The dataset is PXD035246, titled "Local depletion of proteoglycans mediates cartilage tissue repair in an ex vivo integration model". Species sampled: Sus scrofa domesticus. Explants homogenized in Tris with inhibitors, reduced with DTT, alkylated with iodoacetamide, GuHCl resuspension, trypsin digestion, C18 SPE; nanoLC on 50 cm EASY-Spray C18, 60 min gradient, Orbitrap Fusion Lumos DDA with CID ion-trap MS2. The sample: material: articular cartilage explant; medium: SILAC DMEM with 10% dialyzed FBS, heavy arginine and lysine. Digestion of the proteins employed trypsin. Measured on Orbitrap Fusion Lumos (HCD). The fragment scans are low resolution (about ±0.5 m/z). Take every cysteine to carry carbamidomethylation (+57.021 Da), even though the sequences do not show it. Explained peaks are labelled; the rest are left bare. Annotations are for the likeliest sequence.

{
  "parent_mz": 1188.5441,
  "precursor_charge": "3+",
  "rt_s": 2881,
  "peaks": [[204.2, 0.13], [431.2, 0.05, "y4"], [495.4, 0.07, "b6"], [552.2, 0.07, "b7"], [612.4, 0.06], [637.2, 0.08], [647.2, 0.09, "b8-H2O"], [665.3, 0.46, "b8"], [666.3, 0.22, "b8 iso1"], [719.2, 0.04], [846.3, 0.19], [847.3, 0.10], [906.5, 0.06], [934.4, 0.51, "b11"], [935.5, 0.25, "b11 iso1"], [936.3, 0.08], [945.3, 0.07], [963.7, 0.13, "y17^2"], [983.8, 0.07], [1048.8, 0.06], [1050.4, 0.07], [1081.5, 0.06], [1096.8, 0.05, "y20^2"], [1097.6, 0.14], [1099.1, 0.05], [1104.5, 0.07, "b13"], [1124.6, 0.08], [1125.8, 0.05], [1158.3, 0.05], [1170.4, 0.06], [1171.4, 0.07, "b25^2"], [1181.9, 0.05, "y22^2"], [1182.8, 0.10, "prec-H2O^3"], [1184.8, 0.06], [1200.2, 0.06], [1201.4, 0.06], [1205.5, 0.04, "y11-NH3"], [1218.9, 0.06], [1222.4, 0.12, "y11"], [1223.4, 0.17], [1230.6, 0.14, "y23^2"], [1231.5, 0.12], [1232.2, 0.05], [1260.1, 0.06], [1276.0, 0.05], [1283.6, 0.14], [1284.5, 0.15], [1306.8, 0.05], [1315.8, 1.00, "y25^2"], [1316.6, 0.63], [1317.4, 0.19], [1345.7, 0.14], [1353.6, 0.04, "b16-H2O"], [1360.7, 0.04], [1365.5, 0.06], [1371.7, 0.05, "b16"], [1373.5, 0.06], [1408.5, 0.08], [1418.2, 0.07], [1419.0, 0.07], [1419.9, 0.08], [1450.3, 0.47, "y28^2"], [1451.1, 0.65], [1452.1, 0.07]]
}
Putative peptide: GPP(+15.99)GVAGIP(+15.99)GVP(+15.99)GPP(+15.99)GPP(+15.99)GP(+15.99)PGFCEPASCTM(+15.99)QAGQR
Certainty: very weak
Could also be: GP(+15.99)PGVAGIP(+15.99)GVP(+15.99)GPP(+15.99)GPP(+15.99)GPP(+15.99)GFCEPASCTM(+15.99)QAGQR - very weak
Positional isomers that this scan does not fully resolve.
Neutral mass: 3562.610 Da